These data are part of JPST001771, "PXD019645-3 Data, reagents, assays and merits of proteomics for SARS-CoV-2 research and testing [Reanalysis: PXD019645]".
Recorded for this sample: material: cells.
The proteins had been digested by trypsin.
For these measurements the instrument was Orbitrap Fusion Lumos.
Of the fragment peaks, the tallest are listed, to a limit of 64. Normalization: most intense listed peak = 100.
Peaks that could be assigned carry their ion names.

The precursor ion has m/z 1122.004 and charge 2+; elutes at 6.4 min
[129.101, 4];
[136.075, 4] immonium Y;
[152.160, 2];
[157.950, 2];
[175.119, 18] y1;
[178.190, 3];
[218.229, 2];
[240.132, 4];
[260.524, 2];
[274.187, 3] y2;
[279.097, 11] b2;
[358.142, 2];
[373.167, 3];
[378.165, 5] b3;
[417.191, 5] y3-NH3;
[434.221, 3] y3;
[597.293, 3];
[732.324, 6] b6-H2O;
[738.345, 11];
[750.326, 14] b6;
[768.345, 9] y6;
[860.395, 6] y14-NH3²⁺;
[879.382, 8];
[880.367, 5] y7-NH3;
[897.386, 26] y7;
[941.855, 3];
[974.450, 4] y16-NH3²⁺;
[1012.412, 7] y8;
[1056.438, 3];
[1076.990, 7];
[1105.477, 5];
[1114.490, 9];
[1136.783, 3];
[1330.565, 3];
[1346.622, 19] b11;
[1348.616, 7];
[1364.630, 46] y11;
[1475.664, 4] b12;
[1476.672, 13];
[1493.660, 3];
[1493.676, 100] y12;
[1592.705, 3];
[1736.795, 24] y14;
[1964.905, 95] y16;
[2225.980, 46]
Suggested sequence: YDVEKDEPVRDENGYC[+57.0215]VR
Estimated confidence: 99%
PTMs: carbamidomethylation on C16 | Chemical formula: C94H143N27O35S | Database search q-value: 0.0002 | Order not fixed by the main ion series: Y1-D2, K5-D6, P8-R10, N13-Y15